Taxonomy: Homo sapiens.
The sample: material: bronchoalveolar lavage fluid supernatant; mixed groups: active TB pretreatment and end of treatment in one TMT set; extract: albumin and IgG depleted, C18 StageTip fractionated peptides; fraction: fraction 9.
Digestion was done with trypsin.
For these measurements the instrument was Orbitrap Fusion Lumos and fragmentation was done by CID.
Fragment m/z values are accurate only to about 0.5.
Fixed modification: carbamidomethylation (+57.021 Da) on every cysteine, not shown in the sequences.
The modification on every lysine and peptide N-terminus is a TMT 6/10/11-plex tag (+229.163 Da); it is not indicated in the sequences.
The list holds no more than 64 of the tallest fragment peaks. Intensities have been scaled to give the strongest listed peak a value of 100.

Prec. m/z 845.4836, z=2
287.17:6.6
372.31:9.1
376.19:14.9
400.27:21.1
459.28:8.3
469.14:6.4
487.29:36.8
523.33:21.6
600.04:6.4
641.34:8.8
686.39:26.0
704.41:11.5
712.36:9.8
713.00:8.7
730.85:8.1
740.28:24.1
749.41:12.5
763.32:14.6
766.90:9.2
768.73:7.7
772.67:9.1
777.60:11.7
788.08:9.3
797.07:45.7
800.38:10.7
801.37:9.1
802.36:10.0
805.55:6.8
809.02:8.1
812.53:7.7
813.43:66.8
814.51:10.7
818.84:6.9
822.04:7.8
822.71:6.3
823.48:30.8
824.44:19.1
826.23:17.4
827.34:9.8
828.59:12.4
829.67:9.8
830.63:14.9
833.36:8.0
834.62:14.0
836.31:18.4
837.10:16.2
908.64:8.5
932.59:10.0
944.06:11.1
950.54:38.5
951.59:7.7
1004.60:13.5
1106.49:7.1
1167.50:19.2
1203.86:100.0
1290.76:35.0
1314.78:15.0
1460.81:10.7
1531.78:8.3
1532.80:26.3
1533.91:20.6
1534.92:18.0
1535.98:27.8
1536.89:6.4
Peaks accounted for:
376.19: y1 +K
523.33: y2 +F
686.39: y3 +Y
950.54: y5 +TY
1106.49: y7 +GV
1203.86: y8 +P
1290.76: y9 +S
287.17: b1 +G
400.27: b2 +L
487.29: b3 +S
641.34: b5 +PG
740.28: b6 +V
1004.60: b8 +TY
1167.50: b9 +Y
1314.78: b10 +F
932.59: y5-H2O
469.14: b3-H2O
823.48: b7-H2O
372.31: a2
459.28: a3
836.31: p-H2O^2
824.44: b7-H2O M+1
951.59: y5 M+1
Sequence: GLSPGVTYYFK
Estimated probability: 0.99
Modifications: only the fixed ones
Formula: C76[13C]8H126N14[15N]2O20
Error: -1.0 ppm
Backbone bonds with an ion: 9 of 10
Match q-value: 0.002
Species: Homo sapiens
Precursor neutral mass: 1688.953 Da
Peptide ends: one end was not made by the enzyme